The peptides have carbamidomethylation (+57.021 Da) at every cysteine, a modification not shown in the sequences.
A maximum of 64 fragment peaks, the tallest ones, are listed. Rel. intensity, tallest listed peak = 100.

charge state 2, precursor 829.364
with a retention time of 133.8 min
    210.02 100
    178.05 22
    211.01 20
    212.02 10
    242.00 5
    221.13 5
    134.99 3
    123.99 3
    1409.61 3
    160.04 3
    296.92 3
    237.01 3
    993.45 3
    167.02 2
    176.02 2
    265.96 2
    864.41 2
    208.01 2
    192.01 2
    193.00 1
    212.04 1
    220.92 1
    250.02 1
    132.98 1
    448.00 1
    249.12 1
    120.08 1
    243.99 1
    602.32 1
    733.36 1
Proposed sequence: TFSDDVEMMLEANR
Confidence in the match: 90%
Chemical formula: C68H108N18O26S2
Calculated mass: 1656.7124 Da
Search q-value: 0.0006
Organism: Escherichia coli
Neutral mass: 1656.713 Da
Order not shown by the fragments: T1-F2, S3-V6, L10-R14
What each peak is: [(602.32, "y5"), (733.36, "y6 +M"), (864.41, "y7 +M"), (993.45, "y8 +E"), (1409.61, "y12"), (249.12, "b2 +TF"), (221.13, "a2"), (120.08, "immonium F")]

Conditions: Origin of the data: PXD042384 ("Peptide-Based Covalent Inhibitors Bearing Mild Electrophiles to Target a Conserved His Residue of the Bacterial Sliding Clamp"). Species sampled: Escherichia coli. Protein digestion was performed with trypsin. The instrument used was Q Exactive.